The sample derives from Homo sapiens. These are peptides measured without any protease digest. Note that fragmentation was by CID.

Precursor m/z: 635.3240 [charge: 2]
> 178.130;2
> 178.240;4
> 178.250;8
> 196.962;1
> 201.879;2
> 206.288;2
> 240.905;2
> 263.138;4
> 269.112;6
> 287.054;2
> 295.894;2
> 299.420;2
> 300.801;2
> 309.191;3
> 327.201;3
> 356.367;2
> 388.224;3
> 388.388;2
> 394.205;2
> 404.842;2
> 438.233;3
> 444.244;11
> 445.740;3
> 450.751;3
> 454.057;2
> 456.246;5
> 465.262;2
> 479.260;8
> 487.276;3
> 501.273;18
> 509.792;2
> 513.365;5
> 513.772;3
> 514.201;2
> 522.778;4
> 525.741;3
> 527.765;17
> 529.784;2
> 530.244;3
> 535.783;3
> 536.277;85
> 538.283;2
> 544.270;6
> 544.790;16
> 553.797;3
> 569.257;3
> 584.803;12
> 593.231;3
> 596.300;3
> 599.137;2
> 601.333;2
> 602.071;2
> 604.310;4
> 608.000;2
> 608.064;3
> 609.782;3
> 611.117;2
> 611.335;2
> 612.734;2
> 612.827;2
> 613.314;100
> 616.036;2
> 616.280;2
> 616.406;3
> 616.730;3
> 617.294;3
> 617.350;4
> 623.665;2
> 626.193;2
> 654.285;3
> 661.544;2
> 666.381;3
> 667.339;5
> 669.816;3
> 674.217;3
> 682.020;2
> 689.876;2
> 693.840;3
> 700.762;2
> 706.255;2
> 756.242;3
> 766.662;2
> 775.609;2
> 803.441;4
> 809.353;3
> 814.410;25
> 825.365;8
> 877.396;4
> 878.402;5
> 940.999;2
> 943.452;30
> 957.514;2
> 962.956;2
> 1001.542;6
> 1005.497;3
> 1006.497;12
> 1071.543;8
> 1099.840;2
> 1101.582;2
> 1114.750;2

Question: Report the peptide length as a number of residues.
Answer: 10 residues in total.

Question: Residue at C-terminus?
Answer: Y, tyrosine.

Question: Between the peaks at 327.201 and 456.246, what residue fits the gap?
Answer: The step is 129.045; glutamate (E) has residue mass 129.043 and matches it.

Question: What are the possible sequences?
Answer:
- TPKEFREISY [90%]

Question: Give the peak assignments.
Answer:
* 269.112 = y2
* 309.191 = b3-H2O
* 327.201 = b3
* 438.233 = b4-H2O
* 456.246 = b4
* 501.273 = b8^2
* 527.765 = y8-NH3^2
* 535.783 = b9-H2O^2
* 536.277 = y8^2
* 544.790 = b9^2
* 584.803 = y9^2
* 667.339 = y5
* 814.410 = y6
* 943.452 = y7
* 1001.542 = b8
* 1071.543 = y8

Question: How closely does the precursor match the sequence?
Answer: We calculate m/z 635.3273, so the error is -5.2 ppm.